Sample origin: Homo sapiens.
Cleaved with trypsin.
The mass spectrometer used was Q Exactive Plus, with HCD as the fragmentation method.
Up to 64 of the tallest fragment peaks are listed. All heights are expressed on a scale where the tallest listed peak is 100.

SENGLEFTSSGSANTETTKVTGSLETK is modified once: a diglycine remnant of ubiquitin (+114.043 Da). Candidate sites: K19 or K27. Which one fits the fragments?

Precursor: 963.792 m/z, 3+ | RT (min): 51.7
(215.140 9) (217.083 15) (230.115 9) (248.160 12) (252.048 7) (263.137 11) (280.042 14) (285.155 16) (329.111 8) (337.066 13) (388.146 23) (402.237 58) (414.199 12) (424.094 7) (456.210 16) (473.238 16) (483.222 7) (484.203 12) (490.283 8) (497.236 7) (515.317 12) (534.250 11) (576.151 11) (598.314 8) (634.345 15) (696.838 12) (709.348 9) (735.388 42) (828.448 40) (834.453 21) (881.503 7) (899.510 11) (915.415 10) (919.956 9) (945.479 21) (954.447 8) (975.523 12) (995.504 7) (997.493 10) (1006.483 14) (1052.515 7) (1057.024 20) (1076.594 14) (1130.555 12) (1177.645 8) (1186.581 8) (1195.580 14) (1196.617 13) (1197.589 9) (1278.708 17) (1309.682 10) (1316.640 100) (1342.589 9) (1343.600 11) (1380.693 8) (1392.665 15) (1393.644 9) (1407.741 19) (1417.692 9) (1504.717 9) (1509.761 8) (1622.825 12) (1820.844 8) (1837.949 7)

The modification sits at K19, so the peptide is SENGLEFTSSGSANTETTK(+114.04)VTGSLETK. K19 accounts for y6 at 634.345, y7 at 735.388 and y8 at 834.453, which K27 cannot do.

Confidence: 0.99
What each peak is:
735.388  y7
388.146  b4
834.453  y8
1057.024  y20^2
1407.741  y12
1278.708  y11
285.155  int(NGL)
217.083  b2
1392.665  y26-H2O^2
634.345  y6
1006.483  y19^2
1076.594  y9
1130.555  y21^2
1622.825  y14
248.160  y2
484.203  b5-NH3
414.199  int(ENGL)
997.493  y19-H2O^2
1186.581  y22-NH3^2
954.447  y18-NH3^2
1177.645  y10
490.283  y4
1837.949  y17
483.222  b5-H2O